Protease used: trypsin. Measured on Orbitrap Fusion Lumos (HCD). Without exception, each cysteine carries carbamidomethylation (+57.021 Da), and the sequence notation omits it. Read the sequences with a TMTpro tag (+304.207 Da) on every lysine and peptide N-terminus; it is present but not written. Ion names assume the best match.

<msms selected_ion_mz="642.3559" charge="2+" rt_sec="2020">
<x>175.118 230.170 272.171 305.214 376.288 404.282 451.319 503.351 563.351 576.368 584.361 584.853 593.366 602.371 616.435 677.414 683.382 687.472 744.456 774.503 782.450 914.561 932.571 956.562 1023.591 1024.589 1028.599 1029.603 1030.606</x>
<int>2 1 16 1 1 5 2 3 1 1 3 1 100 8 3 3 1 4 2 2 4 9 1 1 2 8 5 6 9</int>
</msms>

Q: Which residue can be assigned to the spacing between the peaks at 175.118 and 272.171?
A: The gap comes to 97.053. The residue that fits is proline (P), residue mass 97.053.

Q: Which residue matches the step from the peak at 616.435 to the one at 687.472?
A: The observed gap, 71.037, agrees with the residue mass of alanine (A), 71.037.

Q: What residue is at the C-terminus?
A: It is arginine (R).

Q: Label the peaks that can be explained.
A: 175.12 y1 +R; 272.17 y2 +P; 404.28 b1 +V; 503.35 b2 +V; 616.44 b3 +L; 687.47 b4 +A; 774.50 b5 +S; 683.38 y7-H3PO4; 782.45 y8-H3PO4; 914.56 b7-H3PO4; 376.29 a1; 593.37 precursor-H3PO4^2; 305.21 intact tag

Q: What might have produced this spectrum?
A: VVLASAS[+79.9663]PR
P(correct): 99%
Competing matches: none

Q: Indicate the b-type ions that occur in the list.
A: b1, b2, b3, b4 and b5.

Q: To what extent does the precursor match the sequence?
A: Referenced to the computed m/z of 642.3558, the error is +0.1 ppm.